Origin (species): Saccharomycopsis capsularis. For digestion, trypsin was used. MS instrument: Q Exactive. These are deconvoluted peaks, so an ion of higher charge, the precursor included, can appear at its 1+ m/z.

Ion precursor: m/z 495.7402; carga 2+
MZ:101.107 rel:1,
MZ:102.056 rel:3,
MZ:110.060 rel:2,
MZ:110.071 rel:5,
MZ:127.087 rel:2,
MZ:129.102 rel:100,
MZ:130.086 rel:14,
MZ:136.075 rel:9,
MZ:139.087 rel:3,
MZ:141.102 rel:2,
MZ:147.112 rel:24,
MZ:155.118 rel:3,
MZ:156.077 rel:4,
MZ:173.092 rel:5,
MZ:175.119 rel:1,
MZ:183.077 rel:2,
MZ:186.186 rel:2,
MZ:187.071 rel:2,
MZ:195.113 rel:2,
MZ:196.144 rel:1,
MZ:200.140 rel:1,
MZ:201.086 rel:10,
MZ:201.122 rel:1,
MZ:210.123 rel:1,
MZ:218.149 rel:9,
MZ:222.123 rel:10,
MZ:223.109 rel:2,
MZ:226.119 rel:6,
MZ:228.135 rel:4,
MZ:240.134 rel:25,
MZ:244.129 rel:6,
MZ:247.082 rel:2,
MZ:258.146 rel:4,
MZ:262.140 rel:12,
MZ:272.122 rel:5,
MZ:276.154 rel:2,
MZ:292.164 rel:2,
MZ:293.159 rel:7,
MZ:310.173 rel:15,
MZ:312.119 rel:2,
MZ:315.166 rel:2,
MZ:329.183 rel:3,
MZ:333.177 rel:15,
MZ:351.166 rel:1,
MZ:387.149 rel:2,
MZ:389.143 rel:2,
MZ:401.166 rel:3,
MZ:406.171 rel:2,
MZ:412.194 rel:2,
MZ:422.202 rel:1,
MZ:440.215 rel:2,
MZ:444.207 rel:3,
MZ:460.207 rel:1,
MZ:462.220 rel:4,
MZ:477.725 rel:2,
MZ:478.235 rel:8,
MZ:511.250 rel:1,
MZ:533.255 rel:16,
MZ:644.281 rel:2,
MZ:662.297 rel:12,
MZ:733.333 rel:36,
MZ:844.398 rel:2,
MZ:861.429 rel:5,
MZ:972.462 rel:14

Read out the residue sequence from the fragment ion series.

The precursor has m/z 495.7402 and charge 2+, which gives a neutral mass of 989.466 Da.

y series, read from the C-terminus, beginning at water plus a proton (19.018):
y1 147.112: +128.094 = K
y2 262.140: +115.028 = D
y3 333.177: +71.037 = A
y4 462.220: +129.043 = E
y5 533.255: +71.035 = A
y6 662.297: +129.042 = E
y7 733.333: +71.036 = A
y8 861.429: +128.096 = K
Last y ion to MH+: 129.04 = E

The b-ion series, read from the N-terminus, with a start of 1.007 (one proton):
b2 258.146: +257.139 = perhaps E + K, or R + T (order unknown)
b3 329.183: +71.037 = A

EKAEAEADK matches; calculated mass 989.467 Da.

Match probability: 99%
Peak labels: y1+ at 147.11 | y2+ at 262.14 | y3+ at 333.18 | y4+ at 462.22 | y5+ at 533.26 | y6+ at 662.30 | y7+ at 733.33 | y8+ at 861.43 | b2+ at 258.15 | b3+ at 329.18 | y1-H2O+ at 129.10 | y1-NH3+ at 130.09 | y2-H2O+ at 244.13 | y3-H2O+ at 315.17 | y4-H2O+ at 444.21 | y6-H2O+ at 644.28 | y8-NH3+ at 844.40 | b2-H2O+ at 240.13 | b4-H2O+ at 440.22 | b5-H2O+ at 511.25 | a1+ at 102.06 | internal-AE-CO at 173.09 | internal-AE-H2O at 183.08 | internal-AD at 187.07 | internal-KA at 200.14 | internal-AE at 201.09 | internal-AEA at 272.12 | internal-AEAD at 387.15 | internal-AEAE at 401.17 | K immonium at 101.11